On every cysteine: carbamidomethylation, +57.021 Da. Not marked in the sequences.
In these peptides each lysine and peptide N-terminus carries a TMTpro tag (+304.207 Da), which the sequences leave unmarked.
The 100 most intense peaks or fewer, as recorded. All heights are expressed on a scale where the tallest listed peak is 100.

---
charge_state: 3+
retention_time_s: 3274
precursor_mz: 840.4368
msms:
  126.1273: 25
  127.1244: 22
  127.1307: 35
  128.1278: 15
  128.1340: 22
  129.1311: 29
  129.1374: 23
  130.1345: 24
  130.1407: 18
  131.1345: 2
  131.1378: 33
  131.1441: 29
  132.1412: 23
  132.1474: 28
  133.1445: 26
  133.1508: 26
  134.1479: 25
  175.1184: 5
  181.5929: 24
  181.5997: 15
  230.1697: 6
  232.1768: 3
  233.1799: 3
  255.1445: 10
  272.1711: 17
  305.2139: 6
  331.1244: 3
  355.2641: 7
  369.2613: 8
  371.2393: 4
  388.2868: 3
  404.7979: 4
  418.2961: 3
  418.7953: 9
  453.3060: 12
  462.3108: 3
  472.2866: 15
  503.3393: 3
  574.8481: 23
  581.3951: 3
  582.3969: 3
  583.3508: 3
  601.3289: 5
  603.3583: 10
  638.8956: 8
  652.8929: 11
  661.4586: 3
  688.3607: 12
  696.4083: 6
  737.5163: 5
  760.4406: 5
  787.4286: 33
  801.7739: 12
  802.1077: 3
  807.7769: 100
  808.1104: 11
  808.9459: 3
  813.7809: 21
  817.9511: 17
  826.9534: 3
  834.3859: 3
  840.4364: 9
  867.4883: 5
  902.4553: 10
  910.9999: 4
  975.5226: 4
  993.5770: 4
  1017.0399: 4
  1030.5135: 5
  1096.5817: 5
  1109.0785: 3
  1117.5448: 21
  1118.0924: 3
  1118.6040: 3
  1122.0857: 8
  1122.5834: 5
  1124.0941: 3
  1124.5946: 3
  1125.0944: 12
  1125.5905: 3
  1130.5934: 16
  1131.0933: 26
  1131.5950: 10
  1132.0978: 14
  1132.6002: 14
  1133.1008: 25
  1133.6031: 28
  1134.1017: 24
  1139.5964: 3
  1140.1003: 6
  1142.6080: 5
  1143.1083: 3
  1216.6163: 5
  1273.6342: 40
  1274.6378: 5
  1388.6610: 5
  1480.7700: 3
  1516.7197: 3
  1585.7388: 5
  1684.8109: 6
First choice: KVS(+79.97)QDGVSQDVSETVPR
Conf.: 99%
PTMs: phosphorylation on S3 | Error: -1.6 ppm | Bonds covered: 16 of 16 | Observed mass: 2518.289 Da | Stretches of unproven order: none
Matched peaks: 126.1273 is reporter, 127.1244 is reporter, 127.1307 is reporter, 128.1278 is reporter, 128.1340 is reporter, 129.1311 is reporter, 129.1374 is reporter, 130.1345 is reporter, 130.1407 is reporter, 131.1345 is reporter, 131.1378 is reporter, 131.1441 is reporter, 132.1412 is reporter, 132.1474 is reporter, 133.1445 is reporter, 133.1508 is reporter, 134.1479 is reporter, 175.1184 is y1, 255.1445 is y2-NH3, 272.1711 is y2, 305.2139 is tag ion, 331.1244 is int SQD, 369.2613 is b1++, 371.2393 is y3, 418.7953 is b2++, 453.3060 is b3-H3PO4++, 472.2866 is y4, 574.8481 is b5-H3PO4++, 601.3289 is y5, 603.3583 is b6-H3PO4++, 652.8929 is b7-H3PO4++, 688.3607 is y6, 696.4083 is b8-H3PO4++, 737.5163 is b1, 760.4406 is b9-H3PO4++, 787.4286 is y7, 807.7769 is p-H3PO4+++, 808.1104 is p-H3PO4+++ M+1, 817.9511 is b10-H3PO4++, 840.4364 is p+++, 867.4883 is b11-H3PO4++, 902.4553 is y8, 910.9999 is b12-H3PO4++, 975.5226 is b13-H3PO4++, 1030.5135 is y9, 1117.5448 is y10, 1216.6163 is y11, 1273.6342 is y12, 1274.6378 is y12 M+1, 1388.6610 is y13, 1516.7197 is y14, 1585.7388 is y15-H3PO4, 1684.8109 is y16-H3PO4

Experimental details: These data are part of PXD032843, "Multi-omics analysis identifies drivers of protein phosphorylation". This sample is of Mus musculus origin. The study asks which genetic factors drive protein phosphorylation across genetically diverse mice. Heart, kidney and liver from one male and one female mouse of each of 58 Collaborative Cross strains were profiled for proteins, phosphopeptides and transcripts. Phosphorylation QTL were mapped and mediation analysis identified kinases and other regulators. Each run is a TMT multiplex of many mice. The digest was prepared with trypsin. The data were collected using HCD fragmentation.